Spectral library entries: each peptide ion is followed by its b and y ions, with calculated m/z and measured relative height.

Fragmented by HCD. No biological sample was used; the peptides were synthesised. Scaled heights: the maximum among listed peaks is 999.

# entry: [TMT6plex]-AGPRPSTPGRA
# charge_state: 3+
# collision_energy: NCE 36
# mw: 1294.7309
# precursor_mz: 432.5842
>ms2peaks
| 200.619 | 70 | y4²⁺
| 301.207 | 270 | b1
| 303.178 | 40 | y3
| 306.195 | 859 | b4²⁺
| 343.185 | 80 | y7²⁺
| 358.229 | 999 | b2
| 398.237 | 120 | b6²⁺
| 400.230 | 509 | y4
| 421.236 | 50 | y8²⁺
| 448.761 | 420 | b7²⁺
| 469.762 | 50 | y9²⁺
| 498.273 | 180 | y10²⁺
| 501.278 | 170 | y5
| 525.798 | 380 | b9²⁺
| 588.310 | 220 | y6
| 685.363 | 799 | y7

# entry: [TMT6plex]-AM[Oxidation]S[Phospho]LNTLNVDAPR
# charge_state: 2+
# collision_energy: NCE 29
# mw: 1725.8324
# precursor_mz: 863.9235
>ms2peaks
| 175.119 | 100 | y1
| 272.172 | 140 | y2
| 301.207 | 180 | b1
| 343.209 | 999 | y3
| 448.243 | 70 | b2
| 458.236 | 60 | y4
| 557.304 | 60 | y5
| 671.347 | 60 | y6
| 784.431 | 80 | y7
| 842.368 | 30 | b5
| 885.479 | 60 | y8
| 999.522 | 90 | y9
| 1112.606 | 120 | y10
| 1269.611 | 20 | b9
| 1384.638 | 50 | b10

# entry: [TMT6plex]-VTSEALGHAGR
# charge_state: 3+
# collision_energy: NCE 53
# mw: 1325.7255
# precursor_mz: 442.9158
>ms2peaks
| 175.119 | 659 | y1
| 220.622 | 190 | y4²⁺
| 232.140 | 250 | y2
| 249.133 | 20 | y5²⁺
| 303.178 | 759 | y3
| 329.239 | 999 | b1
| 430.286 | 779 | b2
| 440.236 | 120 | y4
| 497.258 | 250 | y5
| 517.318 | 609 | b3
| 610.342 | 50 | y6
| 646.361 | 480 | b4
| 681.379 | 20 | y7
| 717.398 | 60 | b5

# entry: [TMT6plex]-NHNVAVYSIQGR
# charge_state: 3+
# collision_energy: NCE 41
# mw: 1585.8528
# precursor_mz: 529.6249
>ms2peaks
| 175.119 | 140 | y1
| 232.140 | 40 | y2
| 241.140 | 260 | b2²⁺
| 298.161 | 999 | b3²⁺
| 344.213 | 180 | b1
| 347.695 | 270 | b4²⁺
| 360.199 | 60 | y3
| 383.214 | 90 | b5²⁺
| 473.283 | 50 | y4
| 481.272 | 430 | b2
| 560.315 | 190 | y5
| 595.315 | 160 | b3
| 694.383 | 50 | b4
| 723.378 | 260 | y6
| 765.421 | 50 | b5
| 822.447 | 160 | y7
| 893.484 | 160 | y8
| 992.552 | 20 | y9

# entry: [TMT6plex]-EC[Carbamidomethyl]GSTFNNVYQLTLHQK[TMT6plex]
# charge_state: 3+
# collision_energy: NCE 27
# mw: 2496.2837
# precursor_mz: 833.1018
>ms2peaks
| 321.200 | 480 | y3²⁺
| 359.213 | 60 | b1
| 376.276 | 509 | y1
| 377.742 | 100 | y4²⁺
| 428.266 | 190 | y5²⁺
| 484.808 | 120 | y6²⁺
| 504.334 | 669 | y2
| 548.837 | 100 | y7²⁺
| 630.369 | 270 | y8²⁺
| 641.393 | 999 | y3
| 754.477 | 330 | y4
| 764.345 | 170 | b5
| 855.525 | 539 | y5
| 968.609 | 210 | y6
| 997.486 | 130 | b15²⁺
| 1025.456 | 150 | b7
| 1061.515 | 140 | b16²⁺
| 1096.668 | 140 | y7
| 1139.499 | 180 | b8
| 1238.567 | 290 | b9
| 1259.731 | 130 | y8
| 1401.631 | 80 | b10

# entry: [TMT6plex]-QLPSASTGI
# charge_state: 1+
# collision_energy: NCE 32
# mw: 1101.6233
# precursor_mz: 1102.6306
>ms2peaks
| 290.171 | 10 | y3
| 358.229 | 909 | b1
| 377.203 | 10 | y4
| 471.313 | 999 | b2
| 568.366 | 40 | b3
| 632.325 | 210 | y7
| 655.398 | 150 | b4
| 726.435 | 190 | b5
| 745.409 | 90 | y8
| 813.467 | 140 | b6
| 914.514 | 90 | b7
| 971.536 | 50 | b8

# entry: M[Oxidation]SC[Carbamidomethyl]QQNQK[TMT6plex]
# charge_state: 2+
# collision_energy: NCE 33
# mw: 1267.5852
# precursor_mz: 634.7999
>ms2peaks
| 235.075 | 240 | b2
| 376.276 | 769 | y1
| 395.105 | 430 | b3
| 504.334 | 390 | y2
| 517.766 | 270 | y6²⁺
| 618.377 | 999 | y3
| 746.436 | 579 | y4
| 874.494 | 390 | y5

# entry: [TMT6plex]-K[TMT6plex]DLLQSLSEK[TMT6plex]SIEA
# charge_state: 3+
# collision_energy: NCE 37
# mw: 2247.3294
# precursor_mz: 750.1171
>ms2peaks
| 219.098 | 20 | y2
| 294.218 | 30 | b1²⁺
| 351.731 | 999 | b2²⁺
| 408.273 | 400 | b3²⁺
| 464.815 | 340 | b4²⁺
| 528.845 | 450 | b5²⁺
| 572.361 | 350 | b6²⁺
| 587.428 | 50 | b1
| 628.903 | 100 | b7²⁺
| 672.419 | 70 | b8²⁺
| 702.455 | 120 | b2
| 736.940 | 60 | b9²⁺
| 776.472 | 110 | y5
| 815.539 | 70 | b3
| 905.514 | 60 | y6
| 915.569 | 30 | b10²⁺
| 928.623 | 80 | b4
| 959.085 | 30 | b11²⁺
| 992.546 | 180 | y7
| 1056.682 | 50 | b5
| 1105.630 | 70 | y8
| 1143.714 | 30 | b6
| 1192.662 | 100 | y9
| 1256.798 | 20 | b7
| 1320.721 | 40 | y10
| 1343.830 | 20 | b8
| 1433.805 | 10 | y11
| 1472.872 | 20 | b9

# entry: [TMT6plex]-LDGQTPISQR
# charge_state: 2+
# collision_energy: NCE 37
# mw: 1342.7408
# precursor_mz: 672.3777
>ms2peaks
| 175.119 | 460 | y1
| 303.178 | 60 | y2
| 343.254 | 250 | b1
| 390.210 | 100 | y3
| 458.281 | 709 | b2
| 503.294 | 30 | y4
| 515.303 | 90 | b3
| 600.346 | 260 | y5
| 643.361 | 390 | b4
| 701.394 | 120 | y6
| 744.409 | 649 | b5
| 829.453 | 40 | y7
| 841.462 | 50 | b6
| 886.474 | 999 | y8
| 954.546 | 240 | b7
| 1001.501 | 370 | y9
| 1041.578 | 90 | b8
| 1169.636 | 130 | b9

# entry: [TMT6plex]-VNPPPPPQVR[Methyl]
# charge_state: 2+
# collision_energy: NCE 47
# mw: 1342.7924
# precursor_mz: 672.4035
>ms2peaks
| 189.135 | 280 | y1
| 288.203 | 20 | y2
| 305.687 | 50 | y5²⁺
| 329.239 | 420 | b1
| 354.214 | 60 | y6²⁺
| 402.740 | 10 | y7²⁺
| 443.282 | 999 | b2
| 513.314 | 70 | y4
| 540.334 | 140 | b3
| 610.367 | 110 | y5
| 637.387 | 10 | b4
| 707.420 | 160 | y6
| 804.473 | 120 | y7
| 901.525 | 110 | y8
| 1015.568 | 30 | y9

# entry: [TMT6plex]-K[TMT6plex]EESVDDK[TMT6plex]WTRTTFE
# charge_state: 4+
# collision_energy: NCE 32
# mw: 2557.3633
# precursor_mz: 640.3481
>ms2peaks
| 358.739 | 200 | b2²⁺
| 423.260 | 200 | b3²⁺
| 540.313 | 200 | b8³⁺
| 573.824 | 599 | b6²⁺
| 631.337 | 999 | b7²⁺
| 649.359 | 799 | y8²⁺
| 706.872 | 599 | y9²⁺

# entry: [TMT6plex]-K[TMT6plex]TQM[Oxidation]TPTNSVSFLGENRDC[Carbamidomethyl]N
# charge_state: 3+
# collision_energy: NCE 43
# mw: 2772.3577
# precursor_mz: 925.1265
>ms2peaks
| 133.061 | 70 | y1
| 293.091 | 90 | y2
| 294.218 | 100 | b1²⁺
| 344.742 | 230 | b2²⁺
| 408.118 | 30 | y3
| 408.771 | 999 | b3²⁺
| 482.289 | 220 | b4²⁺
| 532.812 | 170 | b5²⁺
| 564.219 | 140 | y4
| 587.428 | 380 | b1
| 631.863 | 80 | b7²⁺
| 678.262 | 290 | y5
| 688.476 | 110 | b2
| 688.884 | 80 | b8²⁺
| 732.400 | 40 | b9²⁺
| 816.534 | 340 | b3
| 864.326 | 300 | y7
| 963.570 | 40 | b4
| 977.411 | 160 | y8
| 1124.479 | 90 | y9
| 1211.511 | 220 | y10
| 1310.579 | 60 | y11
| 1397.611 | 60 | y12
| 1709.755 | 30 | y15

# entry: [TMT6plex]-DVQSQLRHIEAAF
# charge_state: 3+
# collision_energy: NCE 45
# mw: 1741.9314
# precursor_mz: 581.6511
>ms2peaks
| 166.086 | 569 | y1
| 237.123 | 90 | y2
| 345.197 | 370 | b1
| 444.266 | 240 | b2
| 528.804 | 999 | b7²⁺
| 597.333 | 500 | b8²⁺
| 653.875 | 70 | b9²⁺
| 659.356 | 60 | b4
| 718.396 | 280 | b10²⁺
| 787.415 | 140 | b5
| 900.499 | 80 | b6

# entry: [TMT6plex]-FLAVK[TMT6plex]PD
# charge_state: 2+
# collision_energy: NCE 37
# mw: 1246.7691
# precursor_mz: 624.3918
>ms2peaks
| 231.098 | 90 | y2
| 377.239 | 519 | b1
| 490.323 | 400 | b2
| 509.347 | 999 | b5²⁺
| 557.873 | 30 | b6²⁺
| 561.360 | 539 | b3
| 588.355 | 220 | y3
| 660.428 | 360 | b4
| 687.424 | 160 | y4
| 758.461 | 240 | y5
| 871.545 | 240 | y6